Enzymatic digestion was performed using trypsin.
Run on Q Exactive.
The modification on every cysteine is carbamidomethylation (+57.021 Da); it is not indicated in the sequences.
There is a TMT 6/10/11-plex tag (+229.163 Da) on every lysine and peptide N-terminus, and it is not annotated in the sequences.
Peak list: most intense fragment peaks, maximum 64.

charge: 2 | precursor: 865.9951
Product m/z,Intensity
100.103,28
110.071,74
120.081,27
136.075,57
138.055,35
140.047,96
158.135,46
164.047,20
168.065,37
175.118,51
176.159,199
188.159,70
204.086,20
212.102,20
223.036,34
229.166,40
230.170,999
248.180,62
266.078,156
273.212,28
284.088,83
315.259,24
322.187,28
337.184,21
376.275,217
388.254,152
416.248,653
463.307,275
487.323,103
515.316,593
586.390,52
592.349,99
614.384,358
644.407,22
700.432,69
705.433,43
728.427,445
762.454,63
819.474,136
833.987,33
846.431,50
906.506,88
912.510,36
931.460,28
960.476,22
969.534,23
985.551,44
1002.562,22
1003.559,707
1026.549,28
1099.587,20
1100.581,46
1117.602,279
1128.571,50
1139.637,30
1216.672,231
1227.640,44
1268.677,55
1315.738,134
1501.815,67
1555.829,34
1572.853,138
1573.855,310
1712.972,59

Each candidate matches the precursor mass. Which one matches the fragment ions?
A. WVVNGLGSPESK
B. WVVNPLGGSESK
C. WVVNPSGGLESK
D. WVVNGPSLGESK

C
b and y ions matched to peaks: 13 for A, 14 for B, 20 for C and 15 for D.

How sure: 99%
Marked peaks: 376.275 [y1] | 463.307 [y2] | 592.349 [y3] | 705.433 [y4] | 762.454 [y5] | 819.474 [y6] | 906.506 [y7] | 1003.559 [y8] | 1117.602 [y9] | 1216.672 [y10] | 1315.738 [y11] | 416.248 [b1] | 515.316 [b2] | 614.384 [b3] | 728.427 [b4] | 912.510 [b6] | 969.534 [b7] | 1026.549 [b8] | 1139.637 [b9] | 1268.677 [b10] | 985.551 [y8-H2O] | 1099.587 [y9-H2O] | 1100.581 [y9-NH3] | 388.254 [a1] | 487.323 [a2] | 586.390 [a3] | 700.432 [a4] | 212.102 [int(NP)] | 230.170 [whole tag]